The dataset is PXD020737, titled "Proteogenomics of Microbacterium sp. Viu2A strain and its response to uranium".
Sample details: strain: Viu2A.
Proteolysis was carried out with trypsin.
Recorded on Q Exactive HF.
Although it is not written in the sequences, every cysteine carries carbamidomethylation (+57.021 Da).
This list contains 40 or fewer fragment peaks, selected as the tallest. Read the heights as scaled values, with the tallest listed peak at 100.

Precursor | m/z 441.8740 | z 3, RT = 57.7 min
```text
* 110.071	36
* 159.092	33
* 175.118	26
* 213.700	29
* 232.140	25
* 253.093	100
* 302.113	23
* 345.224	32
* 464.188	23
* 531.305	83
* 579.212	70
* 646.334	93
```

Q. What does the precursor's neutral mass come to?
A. Multiplying (m/z − 1.00728) by 3 gives a neutral mass of 1322.600 Da.

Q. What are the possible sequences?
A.
1) HDPNDVDWLGR, very high, 99%

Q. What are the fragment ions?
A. {"y1": 175.118, "y2": 232.140, "y3": 345.224, "y4": 531.305, "y5": 646.334, "b2": 253.093, "b4": 464.188, "b5": 579.212, "internal DW": 302.113, "immonium H": 110.071, "immonium W": 159.092}

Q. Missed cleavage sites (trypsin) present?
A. Missed cleavages: none.